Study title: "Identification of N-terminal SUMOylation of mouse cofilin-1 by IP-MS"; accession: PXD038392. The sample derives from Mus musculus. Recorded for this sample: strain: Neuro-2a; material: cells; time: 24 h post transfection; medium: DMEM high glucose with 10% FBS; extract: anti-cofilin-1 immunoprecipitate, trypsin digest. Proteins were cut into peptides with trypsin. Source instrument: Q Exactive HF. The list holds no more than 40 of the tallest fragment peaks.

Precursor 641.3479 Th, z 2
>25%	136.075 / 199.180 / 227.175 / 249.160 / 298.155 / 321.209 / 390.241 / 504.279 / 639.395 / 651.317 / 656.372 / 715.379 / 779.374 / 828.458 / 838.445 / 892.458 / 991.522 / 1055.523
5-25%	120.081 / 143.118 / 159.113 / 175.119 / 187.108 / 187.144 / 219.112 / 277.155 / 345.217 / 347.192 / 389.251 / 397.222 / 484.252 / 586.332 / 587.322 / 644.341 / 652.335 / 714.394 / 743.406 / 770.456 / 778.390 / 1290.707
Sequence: LIYLMGDSTLR
Confidence: fairly confident, 95%
Other candidates: none found
Modifications: none
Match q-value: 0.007
Measured neutral mass: 1280.681 Da
Peak annotations: 136.075 imm Y; 175.119 y1; 199.180 a2; 227.175 b2; 249.160 int. IY-CO; 277.155 int. IY; 389.251 y3; 390.241 b3; 779.374 y7; 892.458 y8; 1055.523 y9